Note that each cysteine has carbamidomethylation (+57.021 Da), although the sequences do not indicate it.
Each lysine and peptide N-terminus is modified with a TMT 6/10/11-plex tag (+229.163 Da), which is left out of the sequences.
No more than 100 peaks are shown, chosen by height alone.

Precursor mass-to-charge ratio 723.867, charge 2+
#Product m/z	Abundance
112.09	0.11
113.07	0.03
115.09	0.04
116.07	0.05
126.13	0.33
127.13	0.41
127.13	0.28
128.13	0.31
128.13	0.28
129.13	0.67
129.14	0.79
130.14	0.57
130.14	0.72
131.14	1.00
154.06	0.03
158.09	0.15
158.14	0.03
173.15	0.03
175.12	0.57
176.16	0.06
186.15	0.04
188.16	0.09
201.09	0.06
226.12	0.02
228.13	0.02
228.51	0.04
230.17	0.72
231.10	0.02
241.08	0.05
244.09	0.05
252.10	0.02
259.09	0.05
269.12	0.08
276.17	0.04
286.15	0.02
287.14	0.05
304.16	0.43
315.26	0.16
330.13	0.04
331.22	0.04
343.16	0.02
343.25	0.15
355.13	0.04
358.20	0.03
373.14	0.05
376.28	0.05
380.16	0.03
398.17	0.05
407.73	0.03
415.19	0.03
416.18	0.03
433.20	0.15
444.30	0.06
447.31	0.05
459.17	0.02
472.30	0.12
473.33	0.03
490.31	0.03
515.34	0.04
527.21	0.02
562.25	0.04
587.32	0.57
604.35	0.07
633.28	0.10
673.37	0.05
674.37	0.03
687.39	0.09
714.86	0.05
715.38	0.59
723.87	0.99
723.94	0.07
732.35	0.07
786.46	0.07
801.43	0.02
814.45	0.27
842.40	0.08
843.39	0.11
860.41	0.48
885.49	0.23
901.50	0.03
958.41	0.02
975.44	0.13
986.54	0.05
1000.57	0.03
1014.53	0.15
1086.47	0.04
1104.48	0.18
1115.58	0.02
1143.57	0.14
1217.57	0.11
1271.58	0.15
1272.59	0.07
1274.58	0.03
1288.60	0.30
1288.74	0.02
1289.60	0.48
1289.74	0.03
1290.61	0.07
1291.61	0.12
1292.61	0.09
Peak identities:
175.12 → y1
304.16 → y2
433.20 → y3
562.25 → y4
633.28 → y5
732.35 → y6
860.41 → y7
975.44 → y8
1104.48 → y9
343.25 → b1
472.30 → b2
587.32 → b3
715.38 → b4
814.45 → b5
885.49 → b6
1014.53 → b7
1143.57 → b8
158.09 → y1-NH3
286.15 → y2-H2O
287.14 → y2-NH3
415.19 → y3-H2O
416.18 → y3-NH3
842.40 → y7-H2O
843.39 → y7-NH3
958.41 → y8-NH3
1086.47 → y9-H2O
315.26 → a1
444.30 → a2
687.39 → a4
786.46 → a5
986.54 → a7
1115.58 → a8
714.86 → precursor-H2O(2+)
723.87 → precursor(2+)
201.09 → int. AE
228.13 → int. QV
231.10 → int. EE-CO
241.08 → int. EE-H2O
244.09 → int. DQ
259.09 → int. EE
330.13 → int. AEE
343.16 → int. DQV
355.13 → int. EDQ-H2O
373.14 → int. EDQ
459.17 → int. AEEE
112.09 → Imm-R-NH3
230.17 → cleaved tag
126.13 → reporter ion
127.13 → reporter ion
127.13 → reporter ion
128.13 → reporter ion
128.13 → reporter ion
129.13 → reporter ion
129.14 → reporter ion
130.14 → reporter ion
130.14 → reporter ion
131.14 → reporter ion
Sequence: LEDQVAEEER
Reliability: very strong
Modified residues: only the fixed ones
Elemental formula: C57[13C]4H100N15[15N]O24
Monoisotopic mass: 1445.7201 Da
Backbone bonds with an ion: 9 of 9
Protein: Heat shock protein 104 (HSP104, P31539)
Species: Saccharomyces cerevisiae
Order not fixed by the main ion series: none

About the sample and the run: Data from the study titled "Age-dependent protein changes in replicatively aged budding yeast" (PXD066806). This one is from Saccharomyces cerevisiae. Digestion: trypsin. Instrument used: Q Exactive.